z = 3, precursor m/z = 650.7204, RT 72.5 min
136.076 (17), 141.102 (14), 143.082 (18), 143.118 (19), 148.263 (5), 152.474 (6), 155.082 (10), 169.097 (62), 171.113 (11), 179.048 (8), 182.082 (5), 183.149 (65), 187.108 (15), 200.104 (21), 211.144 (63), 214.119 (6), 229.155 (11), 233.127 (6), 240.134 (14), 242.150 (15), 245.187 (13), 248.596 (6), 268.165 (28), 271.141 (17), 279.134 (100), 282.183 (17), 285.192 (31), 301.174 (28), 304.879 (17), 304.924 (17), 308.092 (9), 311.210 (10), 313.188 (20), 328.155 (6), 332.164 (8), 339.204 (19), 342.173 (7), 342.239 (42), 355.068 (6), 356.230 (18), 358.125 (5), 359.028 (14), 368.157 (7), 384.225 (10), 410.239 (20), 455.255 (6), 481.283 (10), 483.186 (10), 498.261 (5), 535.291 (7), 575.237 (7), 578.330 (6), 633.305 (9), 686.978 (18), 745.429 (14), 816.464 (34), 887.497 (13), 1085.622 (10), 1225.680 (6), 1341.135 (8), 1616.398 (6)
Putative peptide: AAGIAPAVAAPLKYTAAAPLL, 90%
Matched intensity: 19%
Backbone bonds with an ion: 7 of 20
From protein: Uncharacterized protein (HERILL_LOCUS5708, A0A7R8UKU6)
Residues: 90-110
Fragment ions: y3 at 342.239 | a4 at 285.192 | b3 at 200.104 | b4 at 313.188 | a5 at 356.230 | b2 at 143.082 | imm Y at 136.076 | y2 at 245.187 | b5 at 384.225 | b6 at 481.283

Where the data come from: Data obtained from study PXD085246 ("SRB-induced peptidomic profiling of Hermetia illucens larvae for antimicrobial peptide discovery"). The analysed material came from Hermetia illucens. No protease step here; the peptides were measured undigested. Acquired on Q Exactive HF-X with HCD.